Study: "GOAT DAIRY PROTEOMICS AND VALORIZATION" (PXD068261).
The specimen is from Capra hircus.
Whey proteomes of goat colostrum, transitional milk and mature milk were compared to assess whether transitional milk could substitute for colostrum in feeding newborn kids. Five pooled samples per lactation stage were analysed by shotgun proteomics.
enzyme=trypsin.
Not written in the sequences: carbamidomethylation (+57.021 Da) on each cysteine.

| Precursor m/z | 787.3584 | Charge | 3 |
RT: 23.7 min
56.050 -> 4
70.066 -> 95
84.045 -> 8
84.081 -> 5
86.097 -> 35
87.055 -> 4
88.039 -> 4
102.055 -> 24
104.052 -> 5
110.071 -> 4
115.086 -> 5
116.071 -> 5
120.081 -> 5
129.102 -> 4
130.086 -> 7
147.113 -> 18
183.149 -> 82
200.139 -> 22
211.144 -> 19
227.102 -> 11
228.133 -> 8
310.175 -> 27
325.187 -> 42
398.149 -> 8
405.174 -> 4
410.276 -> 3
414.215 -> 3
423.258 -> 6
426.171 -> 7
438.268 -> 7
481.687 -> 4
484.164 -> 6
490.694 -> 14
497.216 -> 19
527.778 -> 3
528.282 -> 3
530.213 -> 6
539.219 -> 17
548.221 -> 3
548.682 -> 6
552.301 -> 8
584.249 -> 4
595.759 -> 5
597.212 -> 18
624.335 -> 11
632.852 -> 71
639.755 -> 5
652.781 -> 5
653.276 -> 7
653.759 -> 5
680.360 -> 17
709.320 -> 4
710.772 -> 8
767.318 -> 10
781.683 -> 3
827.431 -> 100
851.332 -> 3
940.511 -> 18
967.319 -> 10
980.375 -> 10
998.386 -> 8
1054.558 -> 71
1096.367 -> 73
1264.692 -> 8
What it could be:
1) MEHVSS(ph)SEEPINIFQEIYK - 0.60
2) MEHVSSS(ph)EEPINIFQEIYK - 0.30
Too few site-determining ions to place the modification firmly.
Taxon: Capra hircus
Peak identities (top candidate):
| m/z | ion |
|---|---|
| 827.431 | y6 |
| 70.066 | imm(P) |
| 183.149 | internal-PI-CO |
| 1096.367 | b9 |
| 632.852 | y10++ |
| 1054.558 | y8 |
| 325.187 | internal-PIN |
| 86.097 | imm(L/I) |
| 310.175 | y2 |
| 102.055 | imm(E) |
| 200.139 | internal-IN-CO |
| 211.144 | internal-PI |
| 497.216 | b4 |
| 597.212 | b10++ |
| 147.113 | y1 |
| 940.511 | y7 |
| 680.360 | y5 |
| 227.102 | internal-EP |
| 624.335 | y10-NH3++ |
| 967.319 | b8 |
| 767.318 | b13++ |
| 84.045 | imm(E-H2O) |
| 228.133 | internal-IN |
| 1264.692 | y10 |
| 998.386 | b9-H3PO4 |
| 398.149 | b3 |
| 710.772 | b12++ |
| 552.301 | y4 |
| 653.276 | b6-H3PO4 |
| 438.268 | internal-PINI |
| 130.086 | y1-NH3 |
| 484.164 | b8++ |
| 548.682 | b9++ |
| 423.258 | y3 |
| 104.052 | imm(M) |
| 120.081 | imm(F) |
| 84.081 | imm(K-NH3) |
| 653.759 | b11++ |
| 129.102 | y1-H2O |
| 584.249 | b5 |
| 87.055 | imm(N) |
| 405.174 | internal-FQE |
| 110.071 | imm(H) |
| 548.221 | b10-H3PO4++ |
| 528.282 | y8++ isotope |
| 781.683 | prec-NH3+++ |
| 527.778 | y8++ |
| 414.215 | y6++ |